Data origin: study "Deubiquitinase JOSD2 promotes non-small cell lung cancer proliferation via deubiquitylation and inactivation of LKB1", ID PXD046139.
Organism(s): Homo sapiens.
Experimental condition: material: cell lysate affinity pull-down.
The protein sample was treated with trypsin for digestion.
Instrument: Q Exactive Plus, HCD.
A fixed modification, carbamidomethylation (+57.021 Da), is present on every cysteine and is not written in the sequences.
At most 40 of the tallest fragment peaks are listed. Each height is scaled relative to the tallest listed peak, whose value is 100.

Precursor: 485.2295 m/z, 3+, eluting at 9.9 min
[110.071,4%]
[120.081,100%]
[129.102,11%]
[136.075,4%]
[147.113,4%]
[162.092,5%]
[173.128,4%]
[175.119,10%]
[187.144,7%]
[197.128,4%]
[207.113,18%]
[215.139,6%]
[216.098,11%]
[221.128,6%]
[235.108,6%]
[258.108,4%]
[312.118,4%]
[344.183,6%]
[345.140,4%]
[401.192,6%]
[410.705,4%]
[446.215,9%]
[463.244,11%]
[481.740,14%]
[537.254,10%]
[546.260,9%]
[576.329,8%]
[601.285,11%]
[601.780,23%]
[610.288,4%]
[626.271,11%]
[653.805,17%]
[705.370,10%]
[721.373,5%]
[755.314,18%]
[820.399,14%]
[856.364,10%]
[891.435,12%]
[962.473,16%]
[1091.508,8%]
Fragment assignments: 120.081: immonium F, 601.780: y10-NH3^2, 207.113: a2, 653.805: y11^2, 962.473: y8, 820.399: y6, 481.740: y8^2, 891.435: y7, 463.244: y3, 601.285: y10-H2O^2, 216.098: internal SQ, 537.254: y9-H2O^2, 705.370: y5, 175.119: y1, 546.260: y9^2, 576.329: y4, 1091.508: y9, 235.108: b2, 344.183: y5-H2O^2, 610.288: y10^2, 410.705: y6^2, 258.108: internal QE, 345.140: internal SQE
Likeliest peptide: FSQEAADEICKR
Confidence: 0.99
Elemental formula: C60H96N18O22S
Theoretical neutral mass: 1452.6667 Da
Precursor mass error: -0.0 ppm
Bonds covered: 10 of 11
Observed mass: 1452.667 Da
Specificity: one end was not made by the enzyme
Order taken from the database: C10-K11